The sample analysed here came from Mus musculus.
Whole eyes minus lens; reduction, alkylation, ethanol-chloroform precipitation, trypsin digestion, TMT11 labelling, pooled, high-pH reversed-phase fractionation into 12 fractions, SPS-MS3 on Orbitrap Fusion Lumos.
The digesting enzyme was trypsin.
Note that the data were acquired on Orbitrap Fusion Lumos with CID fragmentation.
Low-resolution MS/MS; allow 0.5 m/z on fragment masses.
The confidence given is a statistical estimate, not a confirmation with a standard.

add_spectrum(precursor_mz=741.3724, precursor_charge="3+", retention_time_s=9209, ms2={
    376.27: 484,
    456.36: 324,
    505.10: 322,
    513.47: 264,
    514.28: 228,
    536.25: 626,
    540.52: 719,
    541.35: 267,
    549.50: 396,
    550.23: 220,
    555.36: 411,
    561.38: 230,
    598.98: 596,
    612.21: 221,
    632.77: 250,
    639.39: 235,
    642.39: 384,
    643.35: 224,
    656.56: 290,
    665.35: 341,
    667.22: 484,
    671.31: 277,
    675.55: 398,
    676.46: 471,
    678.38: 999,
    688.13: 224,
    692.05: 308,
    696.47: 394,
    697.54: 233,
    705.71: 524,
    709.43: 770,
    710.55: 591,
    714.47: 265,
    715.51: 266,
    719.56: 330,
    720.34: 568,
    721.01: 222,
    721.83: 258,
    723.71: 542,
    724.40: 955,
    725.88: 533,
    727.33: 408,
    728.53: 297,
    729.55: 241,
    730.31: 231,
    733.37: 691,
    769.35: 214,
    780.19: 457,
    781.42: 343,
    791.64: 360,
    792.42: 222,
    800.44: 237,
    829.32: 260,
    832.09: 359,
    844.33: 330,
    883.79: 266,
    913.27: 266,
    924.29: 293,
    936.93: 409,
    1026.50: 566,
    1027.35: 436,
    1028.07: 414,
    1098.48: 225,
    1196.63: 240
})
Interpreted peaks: 376.27: y1 +K[TMT6plex], 536.25: y2 +C[Carbamidomethyl], 665.35: y3 +E, 780.19: y4 +D, 642.39: y9 2+, 883.79: y14 2+, 555.36: b3 +[TMT6plex]-IIV, 709.43: b5 +GP, 549.50: b9 2+, 1196.63: b10 +V, 656.56: b11 2+ +D, 721.83: b12 2+ +M, 844.33: b14 2+ +DE, 924.29: b15 2+ +C[Carbamidomethyl], 456.36: b2 or y5 2+, 598.98: b10 2+ or y8 2+, 1026.50: b8 or y6
ID: [TMT6plex]-IIVGPDDSAVDMDEC[Carbamidomethyl]K[TMT6plex]
Confidence: very high, 99%
Runners-up: none
Mods: a TMT 6/10/11-plex tag on the N-terminus, carbamidomethylation on C15 and a TMT 6/10/11-plex tag on K16
Chemical formula: C88[13C]8H158N20[15N]2O33S2
Matched intensity: 29%
Precursor neutral mass: 2221.095 Da
Residues the ladder does not order: I1-I2, G4-P5, S8-A9